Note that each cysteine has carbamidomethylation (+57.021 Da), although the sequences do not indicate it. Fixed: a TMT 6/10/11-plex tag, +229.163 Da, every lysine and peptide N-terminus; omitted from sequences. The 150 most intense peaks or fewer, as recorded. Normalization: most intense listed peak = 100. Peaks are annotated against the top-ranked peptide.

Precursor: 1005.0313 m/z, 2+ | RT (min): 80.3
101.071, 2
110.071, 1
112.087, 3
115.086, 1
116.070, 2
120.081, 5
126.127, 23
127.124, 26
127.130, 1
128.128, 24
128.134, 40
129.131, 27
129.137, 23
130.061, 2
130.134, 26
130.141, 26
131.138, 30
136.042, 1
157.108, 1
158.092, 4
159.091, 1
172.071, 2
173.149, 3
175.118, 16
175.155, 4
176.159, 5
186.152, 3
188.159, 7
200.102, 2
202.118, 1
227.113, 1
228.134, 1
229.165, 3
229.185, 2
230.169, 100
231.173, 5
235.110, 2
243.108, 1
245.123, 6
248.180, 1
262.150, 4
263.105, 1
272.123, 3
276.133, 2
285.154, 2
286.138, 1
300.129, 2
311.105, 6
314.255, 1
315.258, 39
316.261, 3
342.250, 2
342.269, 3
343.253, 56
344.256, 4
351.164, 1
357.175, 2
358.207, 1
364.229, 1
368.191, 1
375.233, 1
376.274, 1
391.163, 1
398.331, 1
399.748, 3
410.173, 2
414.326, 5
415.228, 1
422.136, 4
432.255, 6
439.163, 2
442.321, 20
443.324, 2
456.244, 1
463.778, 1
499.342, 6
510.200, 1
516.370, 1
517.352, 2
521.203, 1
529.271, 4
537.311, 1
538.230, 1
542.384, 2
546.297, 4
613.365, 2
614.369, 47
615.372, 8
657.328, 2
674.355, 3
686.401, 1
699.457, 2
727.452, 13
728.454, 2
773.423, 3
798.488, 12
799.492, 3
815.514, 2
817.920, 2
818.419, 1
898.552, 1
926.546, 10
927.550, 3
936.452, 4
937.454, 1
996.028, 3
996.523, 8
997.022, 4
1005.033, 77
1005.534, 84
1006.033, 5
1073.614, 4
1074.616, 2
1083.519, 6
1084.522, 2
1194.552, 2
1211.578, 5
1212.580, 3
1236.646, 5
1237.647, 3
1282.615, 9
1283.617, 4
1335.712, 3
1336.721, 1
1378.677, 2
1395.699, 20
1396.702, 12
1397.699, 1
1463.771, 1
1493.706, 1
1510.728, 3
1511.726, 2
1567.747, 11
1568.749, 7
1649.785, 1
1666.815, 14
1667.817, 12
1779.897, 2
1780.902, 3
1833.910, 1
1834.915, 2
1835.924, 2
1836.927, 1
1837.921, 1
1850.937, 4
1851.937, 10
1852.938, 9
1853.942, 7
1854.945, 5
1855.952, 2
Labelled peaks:
- 175.12: y1 +R
- 262.15: y2 +S
- 375.23: y3 +L
- 432.26: y4 +G
- 546.30: y5 +N
- 674.36: y6 +Q
- 773.42: y7 +V
- 936.45: y8 +M[+31.9898]
- 1083.52: y9 +F
- 1211.58: y10 +Q
- 1282.62: y11 +A
- 1395.70: y12 +L
- 1510.73: y13 +D
- 1567.75: y14 +G
- 1666.82: y15 +V
- 343.25: b1 +I
- 442.32: b2 +V
- 499.34: b3 +G
- 614.37: b4 +D
- 727.45: b5 +L
- 798.49: b6 +A
- 926.55: b7 +Q
- 1073.61: b8 +F
- 1236.65: b9 +M[+31.9898]
- 1335.71: b10 +V
- 1463.77: b11 +Q
- 157.11: y1-H2O
- 158.09: y1-NH3
- 245.12: y2-NH3
- 358.21: y3-NH3
- 415.23: y4-NH3
- 529.27: y5-NH3
- 657.33: y6-NH3
- 1194.55: y10-NH3
- 1378.68: y12-NH3
- 1493.71: y13-NH3
- 1649.79: y15-NH3
- 315.26: a1
- 414.33: a2
- 699.46: a5
- 898.55: a7
- 996.03: precursor-H2O 2+
- 996.52: precursor-NH3 2+
- 1005.03: precursor 2+
- 172.07: int. NG
- 200.10: int. AQ
- 228.13: int. VQ
- 235.11: int. M[+31.9898]V-CO
- 243.11: int. QN
- 263.11: int. M[+31.9898]V
- 272.12: int. VGD
- 276.13: int. QF
- 285.15: int. NGL
- 286.14: int. GDL
- 300.13: int. QNG
- 311.11: int. FM[+31.9898]
- 357.18: int. GDLA
- 391.16: int. M[+31.9898]VQ
- 410.17: int. FM[+31.9898]V
- 439.16: int. QFM[+31.9898]
- 510.20: int. AQFM[+31.9898]
- 538.23: int. QFM[+31.9898]V
- 101.07: imm. Q
- 112.09: imm. R-NH3
- 120.08: imm. F
- 230.17: whole tag
- 126.13: reporter ion
- 127.12: reporter ion
- 127.13: reporter ion
- 128.13: reporter ion
- 128.13: reporter ion
- 129.13: reporter ion
- 129.14: reporter ion
- 130.13: reporter ion
- 130.14: reporter ion
- 131.14: reporter ion
- 231.17: whole tag isotope
- 316.26: a1 isotope
- 344.26: b1 isotope
- 443.32: b2 isotope
- 615.37: b4 isotope
- 728.45: b5 isotope
- 799.49: b6 isotope
- 927.55: b7 isotope
- 937.45: y8 isotope
- 997.02: precursor-NH3 2+ isotope
- 1005.53: precursor 2+ isotope
- 1006.03: precursor 2+ 2nd isotope
- 1074.62: b8 isotope
- 1084.52: y9 isotope
- 1212.58: y10 isotope
- 1237.65: b9 isotope
- 1283.62: y11 isotope
- 1336.72: b10 isotope
- 1396.70: y12 isotope
- 1397.70: y12 2nd isotope
- 1511.73: y13 isotope
- 1568.75: y14 isotope
- 1667.82: y15 isotope
Ranking:
  IVGDLAQFM[+31.9898]VQNGLSR, fairly confident, 90%
Molecular formula: C84[13C]4H146N23[15N]O27S; Share of listed intensity explained: 89%

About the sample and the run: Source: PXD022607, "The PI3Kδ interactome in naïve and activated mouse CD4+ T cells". Source organism: Mus musculus. Sample details: material: CD4+ T cell blasts; extract: streptavidin affinity purification; mixed: p110δ-AviTag vs control pull-down, unstimulated vs TCR-stimulated. Proteins were proteolysed with trypsin. Mass spectrometer Q Exactive Plus, fragmentation HCD.